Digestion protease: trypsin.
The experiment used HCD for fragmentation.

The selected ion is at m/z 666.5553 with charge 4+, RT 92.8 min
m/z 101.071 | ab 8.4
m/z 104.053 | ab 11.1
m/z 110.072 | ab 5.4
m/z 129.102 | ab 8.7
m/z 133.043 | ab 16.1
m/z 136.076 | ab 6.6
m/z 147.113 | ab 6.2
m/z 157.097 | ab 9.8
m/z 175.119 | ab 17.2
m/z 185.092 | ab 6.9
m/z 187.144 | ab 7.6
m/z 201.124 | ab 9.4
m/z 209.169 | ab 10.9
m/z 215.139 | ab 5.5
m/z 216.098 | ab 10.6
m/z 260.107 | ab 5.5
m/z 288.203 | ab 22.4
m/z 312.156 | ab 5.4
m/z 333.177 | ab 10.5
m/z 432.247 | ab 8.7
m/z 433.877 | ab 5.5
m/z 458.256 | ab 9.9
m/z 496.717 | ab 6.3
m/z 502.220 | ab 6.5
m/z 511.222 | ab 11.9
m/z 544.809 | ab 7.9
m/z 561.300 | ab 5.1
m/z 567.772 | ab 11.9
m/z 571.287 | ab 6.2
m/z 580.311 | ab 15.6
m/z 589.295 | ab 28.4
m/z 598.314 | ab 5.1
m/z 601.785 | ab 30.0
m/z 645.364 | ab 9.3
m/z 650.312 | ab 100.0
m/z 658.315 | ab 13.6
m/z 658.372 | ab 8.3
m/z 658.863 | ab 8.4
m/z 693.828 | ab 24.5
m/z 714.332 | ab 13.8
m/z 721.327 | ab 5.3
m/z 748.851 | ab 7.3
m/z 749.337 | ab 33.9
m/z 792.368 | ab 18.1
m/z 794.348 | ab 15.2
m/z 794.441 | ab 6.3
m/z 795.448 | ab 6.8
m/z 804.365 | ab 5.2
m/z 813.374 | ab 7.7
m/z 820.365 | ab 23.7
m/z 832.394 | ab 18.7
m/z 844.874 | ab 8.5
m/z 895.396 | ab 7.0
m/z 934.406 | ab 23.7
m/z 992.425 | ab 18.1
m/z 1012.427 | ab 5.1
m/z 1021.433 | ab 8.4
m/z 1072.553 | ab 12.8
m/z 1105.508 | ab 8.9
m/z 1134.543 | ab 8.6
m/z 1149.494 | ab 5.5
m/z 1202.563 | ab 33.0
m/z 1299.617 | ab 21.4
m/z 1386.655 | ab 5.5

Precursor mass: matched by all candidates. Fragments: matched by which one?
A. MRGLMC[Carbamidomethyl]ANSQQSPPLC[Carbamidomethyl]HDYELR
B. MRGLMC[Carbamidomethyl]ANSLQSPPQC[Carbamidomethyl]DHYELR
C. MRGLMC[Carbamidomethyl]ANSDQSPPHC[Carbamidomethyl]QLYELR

Option A. The matched b and y ions number 21 for A, 15 for B and 10 for C.

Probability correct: 99%
Identified fragments: 650.312: y10 2+, 1202.563: y9, 601.785: y9 2+, 589.295: b5, 693.828: y11 2+, 820.365: b7, 934.406: b8, 288.203: y2, 1299.617: y10, 832.394: y6, 992.425: y7, 792.368: a7, 175.119: y1, 133.043: C(cam) immonium, 580.311: y4, 511.222: b9 2+, 104.053: M immonium, 216.098: int(SQ), 458.256: b4, 157.097: int(SP-CO), 1105.508: y8, 1021.433: b9, 101.071: Q immonium, 813.374: y13-NH3 2+, 748.851: y12-H2O 2+, 185.092: int(SP), 136.076: Y immonium, 502.220: b9-H2O 2+, 496.717: y7 2+, 571.287: b5-H2O, 433.877: y10 3+, 1149.494: b10, 1386.655: y11, 110.072: H immonium, 561.300: a5